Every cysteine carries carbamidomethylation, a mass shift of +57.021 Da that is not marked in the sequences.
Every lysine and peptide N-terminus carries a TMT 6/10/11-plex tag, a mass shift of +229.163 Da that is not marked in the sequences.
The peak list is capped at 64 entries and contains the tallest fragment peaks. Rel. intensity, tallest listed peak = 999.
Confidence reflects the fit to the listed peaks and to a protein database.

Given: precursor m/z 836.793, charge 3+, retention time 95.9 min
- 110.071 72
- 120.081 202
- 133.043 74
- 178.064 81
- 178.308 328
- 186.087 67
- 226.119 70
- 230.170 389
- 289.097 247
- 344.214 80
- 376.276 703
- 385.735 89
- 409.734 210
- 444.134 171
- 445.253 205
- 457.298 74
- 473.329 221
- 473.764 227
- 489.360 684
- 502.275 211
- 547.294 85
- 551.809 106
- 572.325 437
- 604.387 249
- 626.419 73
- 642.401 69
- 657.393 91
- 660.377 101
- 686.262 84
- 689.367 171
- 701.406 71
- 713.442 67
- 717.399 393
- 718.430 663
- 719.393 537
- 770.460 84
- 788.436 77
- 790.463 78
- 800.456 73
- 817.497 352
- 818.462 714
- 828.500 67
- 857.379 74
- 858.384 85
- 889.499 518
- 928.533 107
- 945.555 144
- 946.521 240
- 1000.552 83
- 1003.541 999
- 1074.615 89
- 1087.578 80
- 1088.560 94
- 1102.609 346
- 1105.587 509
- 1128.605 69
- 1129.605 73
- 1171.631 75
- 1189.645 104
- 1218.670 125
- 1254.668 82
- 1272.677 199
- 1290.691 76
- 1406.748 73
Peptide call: NLDFVAGGVSTICQVNDLK
Match confidence: 99%
Alternatives: none in contention
Mods: only the fixed ones
Chemical formula: C104[13C]8H184N26[15N]2O34S
Calculated mass: 2507.3460 Da
Matched intensity: 71%
Order not fixed by the main ion series: none
Explained peaks: {"F immonium": 120.081, "C(cam) immonium": 133.043, "internal AGG": 186.087, "cleaved tag": 230.170, "internal CQ": 289.097, "b1": 344.214, "y1": 376.276, "b2": 457.298, "y2": 489.360, "b3": 572.325, "y3": 604.387, "y4-17": 701.406, "y4": 718.430, "b4": 719.393, "a5": 790.463, "b5-18": 800.456, "y5": 817.497, "b5": 818.462, "b6": 889.499, "y6-17": 928.533, "y6": 945.555, "b7": 946.521, "b8": 1003.541, "a9": 1074.615, "y7-18": 1087.578, "y7-17": 1088.560, "b9": 1102.609, "y7": 1105.587, "b10-18": 1171.631, "b10": 1189.645, "y8": 1218.670, "b11-18": 1272.677, "b11": 1290.691, "y10": 1406.748}

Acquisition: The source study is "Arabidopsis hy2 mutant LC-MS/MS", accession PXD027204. Sample source (organism): Arabidopsis thaliana. Conditions of this sample: strain: Col-4; material: seedlings; genotype: wild type; medium: half-strength Murashige and Skoog, 1% sucrose, agar; fraction: 5. Protease for the digest: trypsin. MS instrument: Orbitrap Fusion Lumos | fragmentation: HCD.